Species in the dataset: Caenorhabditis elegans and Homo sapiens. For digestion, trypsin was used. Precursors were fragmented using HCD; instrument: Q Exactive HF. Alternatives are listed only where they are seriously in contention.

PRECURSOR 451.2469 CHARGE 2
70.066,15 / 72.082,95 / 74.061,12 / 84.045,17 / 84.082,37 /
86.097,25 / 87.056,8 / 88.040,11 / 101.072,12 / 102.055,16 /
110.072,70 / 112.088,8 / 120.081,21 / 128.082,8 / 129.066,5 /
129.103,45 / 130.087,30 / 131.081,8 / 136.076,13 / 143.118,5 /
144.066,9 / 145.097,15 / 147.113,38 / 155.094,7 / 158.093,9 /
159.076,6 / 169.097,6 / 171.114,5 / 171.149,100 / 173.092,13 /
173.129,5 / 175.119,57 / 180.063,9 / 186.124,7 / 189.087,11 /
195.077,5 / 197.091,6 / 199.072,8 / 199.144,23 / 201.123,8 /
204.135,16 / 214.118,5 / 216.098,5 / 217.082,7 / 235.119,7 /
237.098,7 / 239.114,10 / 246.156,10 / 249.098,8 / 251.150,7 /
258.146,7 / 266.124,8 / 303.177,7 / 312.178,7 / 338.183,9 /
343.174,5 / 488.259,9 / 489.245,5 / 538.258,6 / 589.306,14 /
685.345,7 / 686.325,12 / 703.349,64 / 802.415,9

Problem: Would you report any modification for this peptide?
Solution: No, none to report.

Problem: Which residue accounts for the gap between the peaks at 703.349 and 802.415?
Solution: A difference of 99.066 is observed; it matches valine (V), residue mass 99.068.

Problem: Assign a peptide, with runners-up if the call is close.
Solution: VVNTNQAR
Confidence: near certain
Not ruled out: none found

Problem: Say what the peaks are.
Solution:
a2	171.149
imm V	72.082
y6	703.349
y1	175.119
b2	199.144
imm Q-NH3	84.045
y5	589.306
imm Q	101.072
imm T	74.061
y6-NH3	686.325
y2	246.156
y4	488.259
y1-NH3	158.093
y7	802.415
imm N	87.056
imm R-NH3	112.088
y6-H2O	685.345
y6-H2O 2+	343.174

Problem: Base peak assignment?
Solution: m/z 171.149 = a2; the first 2 residues (VV), charge 1+, minus CO.

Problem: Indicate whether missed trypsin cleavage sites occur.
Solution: No, none.

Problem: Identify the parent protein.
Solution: Tryptophan--tRNA ligase, cytoplasmic (wars-1, G5EDY2, Caenorhabditis elegans), residues 204 to 211.

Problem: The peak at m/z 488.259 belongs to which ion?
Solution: That peak, m/z 488.259, is y4: the last 4 residues (NQAR), charge 1+.